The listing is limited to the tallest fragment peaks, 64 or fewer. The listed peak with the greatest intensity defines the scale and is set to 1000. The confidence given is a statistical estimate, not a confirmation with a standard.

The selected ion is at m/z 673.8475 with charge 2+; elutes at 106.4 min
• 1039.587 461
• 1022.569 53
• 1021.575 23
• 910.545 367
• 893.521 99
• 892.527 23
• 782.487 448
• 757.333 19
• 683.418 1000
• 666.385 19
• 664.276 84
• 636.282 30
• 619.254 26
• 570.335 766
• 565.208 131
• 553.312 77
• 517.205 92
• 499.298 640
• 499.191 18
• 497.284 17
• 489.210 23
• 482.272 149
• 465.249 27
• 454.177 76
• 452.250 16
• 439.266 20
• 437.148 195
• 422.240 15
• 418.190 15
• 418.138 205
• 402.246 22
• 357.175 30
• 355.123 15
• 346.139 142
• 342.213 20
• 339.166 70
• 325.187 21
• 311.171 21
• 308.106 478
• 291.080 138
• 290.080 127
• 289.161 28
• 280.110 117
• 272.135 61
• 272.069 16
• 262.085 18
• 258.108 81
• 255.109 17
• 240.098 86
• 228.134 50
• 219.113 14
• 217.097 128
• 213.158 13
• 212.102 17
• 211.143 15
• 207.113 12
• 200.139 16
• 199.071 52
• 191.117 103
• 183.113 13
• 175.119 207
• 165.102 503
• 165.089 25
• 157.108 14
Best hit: FC[+57.0215]EQVIAPLNR
Match confidence: 80%
Next best: FC[+57.0215]EQVLAPLNR, 20%
Measured neutral mass: 1345.680 Da
Peaks accounted for (best match): y1 (175.119), y2 (289.161), y3 (402.246), y4 (499.298), y5 (570.335), y6 (683.418), y6^2+ (342.213), y7 (782.487), y8 (910.545), y9 (1039.587), b2 (308.106), b3 (437.148), b4 (565.208), b5 (664.276), y1-H2O (157.108), y2-NH3 (272.135), y4-NH3 (482.272), y5-NH3 (553.312), y8-NH3 (893.521), y9-H2O (1021.575), y9-NH3 (1022.569), a2 (280.110), a5 (636.282), int. QV-CO (200.139), int. PL (211.143), int. VI (213.158), int. QV (228.134), int. EQ-H2O (240.098), int. EQ (258.108), int. C[+57.0215]E-CO (262.085), int. C[+57.0215]E-H2O (272.069), int. C[+57.0215]E (290.080), int. PLN (325.187), int. EQV-H2O (339.166), int. EQV (357.175), int. C[+57.0215]EQ (418.138), int. C[+57.0215]EQV (517.205)

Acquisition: The sample was prepared from Pseudomonas aeruginosa PAO1. Sample details: material: cells; medium: M9 minimal medium; time: 16 h (mid-log phase). Proteins were digested with trypsin. Instrument for these spectra: Q Exactive.